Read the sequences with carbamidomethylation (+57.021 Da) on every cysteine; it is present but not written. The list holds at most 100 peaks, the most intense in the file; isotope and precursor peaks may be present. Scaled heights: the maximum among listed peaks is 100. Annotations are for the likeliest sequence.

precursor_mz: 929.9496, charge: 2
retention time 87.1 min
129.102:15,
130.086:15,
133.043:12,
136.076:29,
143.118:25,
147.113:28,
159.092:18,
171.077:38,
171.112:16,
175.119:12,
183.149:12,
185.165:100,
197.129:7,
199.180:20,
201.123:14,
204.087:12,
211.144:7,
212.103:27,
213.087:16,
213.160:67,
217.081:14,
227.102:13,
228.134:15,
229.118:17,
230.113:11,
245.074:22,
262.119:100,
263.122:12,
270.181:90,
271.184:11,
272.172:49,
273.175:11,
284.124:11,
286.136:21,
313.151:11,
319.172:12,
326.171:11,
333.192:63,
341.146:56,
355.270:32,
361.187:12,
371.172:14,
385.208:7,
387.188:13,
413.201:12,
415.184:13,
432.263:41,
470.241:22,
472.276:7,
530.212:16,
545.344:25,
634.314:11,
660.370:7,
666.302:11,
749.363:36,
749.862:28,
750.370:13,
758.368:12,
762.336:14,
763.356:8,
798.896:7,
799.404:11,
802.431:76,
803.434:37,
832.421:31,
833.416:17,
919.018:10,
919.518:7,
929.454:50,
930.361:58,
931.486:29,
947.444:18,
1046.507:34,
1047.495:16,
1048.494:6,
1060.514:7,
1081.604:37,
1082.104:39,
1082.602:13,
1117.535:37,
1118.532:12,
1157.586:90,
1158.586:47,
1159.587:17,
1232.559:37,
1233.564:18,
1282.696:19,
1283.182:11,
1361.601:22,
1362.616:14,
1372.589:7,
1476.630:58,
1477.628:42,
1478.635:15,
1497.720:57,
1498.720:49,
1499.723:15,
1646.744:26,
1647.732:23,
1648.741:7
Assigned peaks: y1 = 147.11 | y2 = 333.19 | y3 = 432.26 | y4 = 545.34 | y6 = 802.43 | y8 = 1046.51 | y9 = 1117.54 | y10 = 1232.56 | y11 = 1361.60 | y12 = 1476.63 | y14 = 1646.74 | b2 = 213.16 | b3 = 270.18 | y1-H2O = 129.10 | y1-NH3 = 130.09 | a2 = 185.17 | internal PCI = 371.17 | internal VGID = 385.21 | internal GIDE = 415.18 | internal PCIV = 470.24 | immonium C(cam) = 133.04 | immonium W = 159.09 | b3 13C = 271.18 | y6 13C = 803.43 | y9 13C = 1118.53 | y10 13C = 1233.56 | y11 13C = 1362.62 | y12 13C = 1477.63 | y12 13C2 = 1478.64
Assignment: LVGIDEDADEPCIVWK (very high)
PTMs: only the fixed ones; Intensity explained: 38%; From protein: Uncharacterized protein (GL50803_0014999, A0A644F0F6); Residues: 336-351; Species: Giardia intestinalis; Observed mass: 1857.885 Da

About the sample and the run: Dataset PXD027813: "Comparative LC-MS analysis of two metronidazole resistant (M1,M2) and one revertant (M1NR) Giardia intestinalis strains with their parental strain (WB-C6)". Taxon: Giardia lamblia ATCC 50803. Recorded for this sample: material: trophozoite cells; medium: TYI-S-33; strain: WB-C6; genotype: parental, metronidazole sensitive. Protein digestion was performed with trypsin. Recorded with HCD fragmentation (instrument: Q Exactive Plus).